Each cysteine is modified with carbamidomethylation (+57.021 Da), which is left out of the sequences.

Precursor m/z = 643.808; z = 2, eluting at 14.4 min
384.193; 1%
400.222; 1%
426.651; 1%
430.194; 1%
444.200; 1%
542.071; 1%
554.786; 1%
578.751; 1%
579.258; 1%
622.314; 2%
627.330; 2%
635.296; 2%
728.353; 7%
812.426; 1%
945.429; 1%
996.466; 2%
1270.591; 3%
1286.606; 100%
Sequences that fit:
1) ICERPACPQR [60%]
Measured neutral mass: 1285.601 Da
Identified fragments:
b7 2+: 444.200
y9-NH3 2+: 578.751
y9-NH3 2+ isotope: 579.258
p-NH3 2+: 635.296
y6: 728.353
y8-NH3: 996.466
p: 1286.606

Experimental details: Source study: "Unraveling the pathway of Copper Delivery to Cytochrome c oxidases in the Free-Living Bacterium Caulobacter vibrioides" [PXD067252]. Species sampled: Caulobacter vibrioides NA1000. Recorded for this sample: strain: NA1000; material: whole cells. The proteins had been digested by trypsin. The instrument was timsTOF Pro.